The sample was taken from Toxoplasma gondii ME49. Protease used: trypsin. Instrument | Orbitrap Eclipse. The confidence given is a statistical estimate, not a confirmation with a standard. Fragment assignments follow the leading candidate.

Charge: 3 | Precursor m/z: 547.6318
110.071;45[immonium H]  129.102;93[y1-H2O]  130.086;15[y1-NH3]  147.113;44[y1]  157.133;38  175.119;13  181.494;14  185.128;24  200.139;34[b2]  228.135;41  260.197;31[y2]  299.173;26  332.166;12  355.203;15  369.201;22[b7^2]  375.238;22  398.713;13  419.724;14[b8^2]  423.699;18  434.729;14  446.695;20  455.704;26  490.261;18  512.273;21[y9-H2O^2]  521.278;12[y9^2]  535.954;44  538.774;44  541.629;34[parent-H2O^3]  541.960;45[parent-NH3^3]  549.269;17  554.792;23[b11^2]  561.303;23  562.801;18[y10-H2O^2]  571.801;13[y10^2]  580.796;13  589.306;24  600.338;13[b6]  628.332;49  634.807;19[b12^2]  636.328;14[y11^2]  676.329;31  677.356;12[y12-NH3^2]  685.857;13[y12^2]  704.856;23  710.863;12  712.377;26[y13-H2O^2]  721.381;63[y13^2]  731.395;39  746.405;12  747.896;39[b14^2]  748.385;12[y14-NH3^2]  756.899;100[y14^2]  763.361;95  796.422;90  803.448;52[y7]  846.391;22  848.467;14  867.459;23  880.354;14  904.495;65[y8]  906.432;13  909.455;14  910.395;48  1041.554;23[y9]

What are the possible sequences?
* KAAVETHTAAQC[Carbamidomethyl]ILK (99%)

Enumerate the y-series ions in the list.
y1, y2, y7, y8, y9, y10, y11, y12, y13 and y14.

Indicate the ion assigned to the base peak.
For m/z 756.899, the assignment is y14^2: the last 14 residues (AAVETHTAAQCILK), charge 2+.